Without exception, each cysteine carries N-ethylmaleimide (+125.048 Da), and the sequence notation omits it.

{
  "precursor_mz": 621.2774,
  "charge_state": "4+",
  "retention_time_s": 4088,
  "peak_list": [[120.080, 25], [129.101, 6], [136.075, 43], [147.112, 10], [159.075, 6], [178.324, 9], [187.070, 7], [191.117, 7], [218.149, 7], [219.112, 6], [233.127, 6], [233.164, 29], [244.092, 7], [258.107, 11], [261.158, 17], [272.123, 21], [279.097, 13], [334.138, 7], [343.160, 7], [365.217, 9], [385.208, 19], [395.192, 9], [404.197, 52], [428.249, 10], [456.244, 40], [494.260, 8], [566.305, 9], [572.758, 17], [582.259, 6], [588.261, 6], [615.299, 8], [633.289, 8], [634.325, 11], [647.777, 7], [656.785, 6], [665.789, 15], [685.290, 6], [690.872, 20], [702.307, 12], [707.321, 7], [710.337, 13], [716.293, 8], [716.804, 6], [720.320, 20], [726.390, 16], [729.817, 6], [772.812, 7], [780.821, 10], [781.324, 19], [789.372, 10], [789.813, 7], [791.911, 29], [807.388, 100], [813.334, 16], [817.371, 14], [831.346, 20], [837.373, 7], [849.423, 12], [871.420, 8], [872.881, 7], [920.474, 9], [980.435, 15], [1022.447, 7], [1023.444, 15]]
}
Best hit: LFEQDSPYATGEAEIPSEEFAK and an aluminium ion in place of three protons (+23.958 Da), position not fixed by the fragments
Estimated confidence: good
Protein: leucine--tRNA ligase (FGENESH: predicted gene_12.68, A0A0K3CMW6)
Protein positions: 45-66
Organism: Rhodotorula toruloides
Fragment ions:
| m/z | ion |
|---|---|
| 120.080 | imm F |
| 129.101 | y1-H2O |
| 136.075 | imm Y |
| 147.112 | y1 |
| 159.075 | int. TG |
| 187.070 | int. GE |
| 191.117 | int. FA-CO |
| 218.149 | y2 |
| 219.112 | int. FA |
| 233.164 | a2 |
| 244.092 | int. QD |
| 258.107 | int. EQ |
| 261.158 | b2 |
| 365.217 | y3 |
| 395.192 | y7-H2O²⁺ |
| 404.197 | y7²⁺ |
| 494.260 | y4 |
| 572.758 | y10²⁺ |
| 633.289 | b5 |
| 656.785 | y12-H2O²⁺ |
| 665.789 | y12²⁺ |
| 702.307 | b6-H2O |
| 710.337 | y6 |
| 720.320 | b6 |
| 789.372 | y7-H2O |
| 807.388 | y7 |
| 817.371 | b7 |
| 872.881 | y16-H2O²⁺ |
| 920.474 | y8 |
| 980.435 | b8 |

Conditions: Species in the dataset: Yarrowia lipolytica and Rhodotorula toruloides. The sample: strain: IFO0880; material: cells; method: label-free data-dependent acquisition, Orbitrap Fusion Lumos. Protein cleavage by trypsin. Peptide fragmentation: HCD.